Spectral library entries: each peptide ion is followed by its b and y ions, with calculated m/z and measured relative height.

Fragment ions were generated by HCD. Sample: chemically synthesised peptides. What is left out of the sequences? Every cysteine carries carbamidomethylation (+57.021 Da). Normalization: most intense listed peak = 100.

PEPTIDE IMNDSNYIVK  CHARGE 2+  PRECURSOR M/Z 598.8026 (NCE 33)
(147.11) 28 [y1]
(245.13) 20 [b2]
(246.18) 15 [y2]
(359.17) 2 [b3]
(359.27) 10 [y3]
(522.33) 11 [y4]
(636.37) 8 [y5]
(723.40) 23 [y6]
(838.43) 24 [y7]
(952.47) 100 [y8]
(1083.51) 38 [y9]

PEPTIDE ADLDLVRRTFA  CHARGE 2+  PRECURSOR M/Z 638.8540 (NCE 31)
(187.07) 2 [b2]
(237.12) 2 [y2]
(300.16) 2 [b3]
(415.18) 4 [b4]
(431.77) 39 [y7^2+]
(470.27) 3 [b8^2+]
(489.28) 3 [y8^2+]
(494.27) 2 [y4]
(520.80) 2 [b9^2+]
(528.27) 2 [b5]
(545.82) 100 [y9^2+]
(594.33) 4 [b10^2+]
(603.34) 35 [y10^2+]

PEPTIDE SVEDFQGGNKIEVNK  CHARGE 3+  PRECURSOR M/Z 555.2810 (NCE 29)
(147.11) 5 [y1]
(187.11) 26 [b2]
(261.16) 15 [y2]
(316.15) 2 [b3]
(360.22) 7 [y3]
(479.77) 7 [y9^2+]
(489.27) 7 [y4]
(543.80) 7 [y10^2+]
(602.35) 4 [y5]
(617.33) 21 [y11^2+]
(674.85) 26 [y12^2+]
(739.37) 100 [y13^2+]
(788.90) 3 [y14^2+]
(844.49) 1 [y7]
(901.51) 3 [y8]
(958.53) 17 [y9]
(1086.59) 2 [y10]

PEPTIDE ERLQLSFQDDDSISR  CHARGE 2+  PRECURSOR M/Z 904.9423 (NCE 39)
(175.12) 46 [y1]
(262.15) 9 [y2]
(286.15) 16 [b2]
(375.24) 4 [y3]
(399.24) 12 [b3]
(462.27) 100 [y4]
(527.29) 15 [b4]
(559.29) 4 [b9^2+]
(577.29) 53 [y5]
(640.38) 10 [b5]
(674.31) 3 [b11^2+]
(692.32) 40 [y6]
(727.41) 11 [b6]
(807.35) 10 [y7]
(840.42) 18 [y14^2+]
(874.48) 10 [b7]
(935.41) 11 [y8]
(1002.54) 9 [b8]
(1082.47) 13 [y9]
(1117.56) 26 [b9]
(1169.51) 35 [y10]
(1232.59) 20 [b10]
(1282.59) 18 [y11]
(1347.62) 33 [b11]
(1410.65) 4 [y12]
(1434.65) 3 [b12]

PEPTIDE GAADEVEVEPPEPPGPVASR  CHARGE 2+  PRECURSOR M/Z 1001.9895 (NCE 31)
(129.07) 2 [b2]
(175.12) 1 [y1]
(200.10) 1 [b3]
(262.15) 1 [y2]
(315.13) 5 [b4]
(333.19) 2 [y3]
(444.17) 8 [b5]
(529.31) 2 [y5]
(543.24) 6 [b6]
(552.30) 12 [y11^2+]
(672.28) 10 [b7]
(683.38) 3 [y7]
(771.35) 5 [b8]
(780.44) 53 [y8]
(900.39) 4 [b9]
(909.48) 2 [y9]
(1006.53) 7 [y10]
(1103.58) 100 [y11]
(1232.63) 19 [y12]
(1331.70) 8 [y13]
(1460.74) 9 [y14]
(1559.81) 2 [y15]

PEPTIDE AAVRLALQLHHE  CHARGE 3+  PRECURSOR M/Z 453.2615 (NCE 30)
(143.08) 23 [b2]
(148.06) 7 [y1]
(211.59) 7 [y3^2+]
(256.17) 13 [b5^2+]
(268.13) 9 [y4^2+]
(285.12) 100 [y2]
(291.69) 26 [b6^2+]
(388.71) 9 [y6^2+]
(398.25) 10 [b4]
(422.18) 49 [y3]
(511.34) 20 [b5]
(535.26) 41 [y4]
(558.82) 14 [y9^2+]
(582.37) 98 [b6]
(608.35) 83 [y10^2+]
(643.87) 80 [y11^2+]
(663.32) 27 [y5]
(695.46) 56 [b7]
(776.40) 11 [y6]
(823.51) 23 [b8]
(936.60) 9 [b9]

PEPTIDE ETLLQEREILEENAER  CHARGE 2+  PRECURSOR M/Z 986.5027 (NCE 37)
(175.12) 100 [y1]
(231.10) 33 [b2]
(304.16) 4 [y2]
(344.18) 37 [b3]
(375.20) 11 [y3]
(457.27) 9 [b4]
(489.24) 55 [y4]
(500.26) 3 [b8^2+]
(618.28) 44 [y5]
(629.82) 37 [y10^2+]
(694.34) 6 [y11^2+]
(747.33) 23 [y6]
(814.92) 9 [y13^2+]
(860.41) 44 [y7]
(870.47) 14 [b7]
(871.46) 17 [y14^2+]
(921.98) 36 [y15^2+]
(973.49) 35 [y8]
(999.51) 20 [b8]
(1102.54) 42 [y9]
(1112.59) 17 [b9]
(1225.68) 17 [b10]
(1354.72) 30 [b11]
(1483.76) 19 [b12]
(1597.81) 9 [b13]
(1797.89) 18 [b15]